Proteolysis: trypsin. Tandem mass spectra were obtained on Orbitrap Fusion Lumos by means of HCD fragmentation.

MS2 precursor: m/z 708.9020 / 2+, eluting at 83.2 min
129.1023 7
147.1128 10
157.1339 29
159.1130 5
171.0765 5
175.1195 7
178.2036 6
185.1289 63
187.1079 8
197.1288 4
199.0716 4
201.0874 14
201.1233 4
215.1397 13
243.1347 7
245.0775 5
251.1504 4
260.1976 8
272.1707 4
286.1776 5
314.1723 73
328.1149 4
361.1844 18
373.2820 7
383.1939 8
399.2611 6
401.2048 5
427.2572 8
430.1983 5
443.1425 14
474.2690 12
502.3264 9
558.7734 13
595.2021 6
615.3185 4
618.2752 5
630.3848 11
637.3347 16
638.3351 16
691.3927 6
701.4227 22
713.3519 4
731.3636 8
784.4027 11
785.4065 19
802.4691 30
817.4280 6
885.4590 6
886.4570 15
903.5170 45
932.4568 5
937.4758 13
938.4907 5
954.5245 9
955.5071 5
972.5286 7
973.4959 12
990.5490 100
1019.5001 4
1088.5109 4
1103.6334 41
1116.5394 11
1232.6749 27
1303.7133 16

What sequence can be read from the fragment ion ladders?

The neutral mass of the precursor (m/z 708.9020, 2+) is 1415.789 Da.

y ions read from the C-terminal end; the starting point is water plus a proton (19.018):
y1 147.1128: +128.0950 = K
y2 260.1976: +113.0848 = L/I
y3 373.2820: +113.0844 = L/I
y4 502.3264: +129.0444 = E
y5 630.3848: +128.0584 = Q
y6 701.4227: +71.0379 = A
y7 802.4691: +101.0464 = T
y8 903.5170: +101.0479 = T
y9 990.5490: +87.0320 = S
y10 1103.6334: +113.0844 = L/I
y11 1232.6749: +129.0415 = E
y12 1303.7133: +71.0384 = A
Mass difference, last y ion to MH+: 113.08 = L/I

b-ion series, N-terminus onward, starting at 1.007 (a proton):
b2 185.1289: +184.1216 = possibly A + L/I
b3 314.1723: +129.0434 = E
b4 427.2572: +113.0849 = L/I

We match the spectrum to IAELSTTAQEIIK, calculated mass 1415.787 Da. Note that the steps do not separate L from I.

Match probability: 0.99
What each peak is: 147.1128: y(1) +K, 260.1976: y(2) +I, 373.2820: y(3) +I, 502.3264: y(4) +E, 630.3848: y(5) +Q, 701.4227: y(6) +A, 802.4691: y(7) +T, 903.5170: y(8) +T, 990.5490: y(9) +S, 1103.6334: y(10) +L, 1232.6749: y(11) +E, 1303.7133: y(12) +A, 185.1289: b(2) +IA, 314.1723: b(3) +E, 427.2572: b(4) +L, 129.1023: y(1)-H2O, 157.1339: a(2), 286.1776: a(3), 399.2611: a(4), 201.0874: internal AE, 201.1233: internal LS, 215.1397: internal EL-CO, 243.1347: internal EL, 401.2048: internal AELS